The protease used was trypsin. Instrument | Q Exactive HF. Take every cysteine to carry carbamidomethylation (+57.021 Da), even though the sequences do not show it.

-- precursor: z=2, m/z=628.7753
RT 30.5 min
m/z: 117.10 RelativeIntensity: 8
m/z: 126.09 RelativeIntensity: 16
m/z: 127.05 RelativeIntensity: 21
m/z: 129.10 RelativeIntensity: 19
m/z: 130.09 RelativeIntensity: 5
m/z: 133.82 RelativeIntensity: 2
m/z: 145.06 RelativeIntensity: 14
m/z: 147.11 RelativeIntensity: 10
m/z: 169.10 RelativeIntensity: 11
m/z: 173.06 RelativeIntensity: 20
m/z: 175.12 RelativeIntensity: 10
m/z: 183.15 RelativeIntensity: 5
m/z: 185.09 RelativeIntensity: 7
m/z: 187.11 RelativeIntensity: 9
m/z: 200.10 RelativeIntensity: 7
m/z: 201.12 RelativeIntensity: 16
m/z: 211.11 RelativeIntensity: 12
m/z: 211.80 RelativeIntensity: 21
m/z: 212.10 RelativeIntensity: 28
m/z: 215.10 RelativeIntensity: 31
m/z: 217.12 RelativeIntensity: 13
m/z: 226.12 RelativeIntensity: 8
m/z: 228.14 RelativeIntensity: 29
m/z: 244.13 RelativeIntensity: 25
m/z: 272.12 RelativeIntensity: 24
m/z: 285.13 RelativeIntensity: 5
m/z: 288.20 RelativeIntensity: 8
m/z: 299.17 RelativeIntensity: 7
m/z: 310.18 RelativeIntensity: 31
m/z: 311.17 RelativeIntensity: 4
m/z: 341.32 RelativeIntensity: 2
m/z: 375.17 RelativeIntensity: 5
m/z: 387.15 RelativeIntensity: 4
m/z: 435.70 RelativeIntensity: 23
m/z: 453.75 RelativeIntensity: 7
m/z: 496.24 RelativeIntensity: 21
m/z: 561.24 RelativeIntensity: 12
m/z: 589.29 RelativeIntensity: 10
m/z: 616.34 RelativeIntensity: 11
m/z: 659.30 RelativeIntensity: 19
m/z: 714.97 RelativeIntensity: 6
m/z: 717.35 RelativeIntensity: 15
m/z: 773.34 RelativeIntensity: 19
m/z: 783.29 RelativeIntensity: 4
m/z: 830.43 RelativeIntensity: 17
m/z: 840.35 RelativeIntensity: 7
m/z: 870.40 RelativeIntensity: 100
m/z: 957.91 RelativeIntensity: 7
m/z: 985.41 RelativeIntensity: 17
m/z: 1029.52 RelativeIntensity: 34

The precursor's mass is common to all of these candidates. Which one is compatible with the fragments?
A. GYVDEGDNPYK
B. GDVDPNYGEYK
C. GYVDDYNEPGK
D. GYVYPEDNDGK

B. Matching b and y ions: 2 for A, 10 for B, 1 for C and 1 for D.

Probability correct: 0.99
Annotated peaks: 147.11 is y1; 310.18 is y2; 496.24 is y4; 659.30 is y5; 773.34 is y6; 870.40 is y7; 435.70 is y7++; 173.06 is b2; 272.12 is b3; 387.15 is b4; 129.10 is y1-H2O; 130.09 is y1-NH3; 145.06 is a2; 244.13 is a3; 187.11 is int DV-CO; 212.10 is int PN; 215.10 is int DV; 375.17 is int PNY